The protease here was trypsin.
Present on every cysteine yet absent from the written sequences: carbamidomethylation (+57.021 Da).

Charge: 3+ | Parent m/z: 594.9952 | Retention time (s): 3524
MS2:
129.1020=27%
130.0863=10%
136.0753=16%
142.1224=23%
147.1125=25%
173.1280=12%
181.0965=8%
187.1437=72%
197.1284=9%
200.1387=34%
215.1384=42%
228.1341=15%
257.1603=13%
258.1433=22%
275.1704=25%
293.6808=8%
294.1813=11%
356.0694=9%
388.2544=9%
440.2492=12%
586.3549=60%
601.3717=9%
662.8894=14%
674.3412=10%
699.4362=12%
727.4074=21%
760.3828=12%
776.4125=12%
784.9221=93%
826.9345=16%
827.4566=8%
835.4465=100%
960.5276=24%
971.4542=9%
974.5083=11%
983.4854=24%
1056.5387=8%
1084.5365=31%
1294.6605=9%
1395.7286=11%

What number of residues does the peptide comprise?
16 residues.

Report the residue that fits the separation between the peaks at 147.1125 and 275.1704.
Delta = 128.0579; match: glutamine (Q) (residue mass 128.0586).

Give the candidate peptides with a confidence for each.
ITDENRINGALPTIQK
Confidence: near certain, 99%

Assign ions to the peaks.
y1 (147.1125), y2 (275.1704), y3 (388.2544), y5 (586.3549), y5^2 (293.6808), y6 (699.4362), y12^2 (662.8894), y13^2 (727.4074), y14^2 (784.9221), y15^2 (835.4465), b2 (215.1384), b10 (1084.5365), b12 (1294.6605), b13 (1395.7286), y1-18 (129.1020), y1-17 (130.0863), y2-18 (257.1603), y2-17 (258.1433), y14-17^2 (776.4125), y15-17^2 (826.9345), b2-18 (197.1284), a2 (187.1437), a10 (1056.5387), internal IN-28 (200.1387), internal IN (228.1341), internal PTIQ (440.2492)

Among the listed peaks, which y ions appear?
y1, y2, y3, y5, y6, y12, y13, y14 and y15.

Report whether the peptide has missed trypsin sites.
1 altogether: after R6.

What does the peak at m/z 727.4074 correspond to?
Ion: y13^2. m/z: 727.4074. Corresponds to the last 13 residues (ENRINGALPTIQK), charge 2+.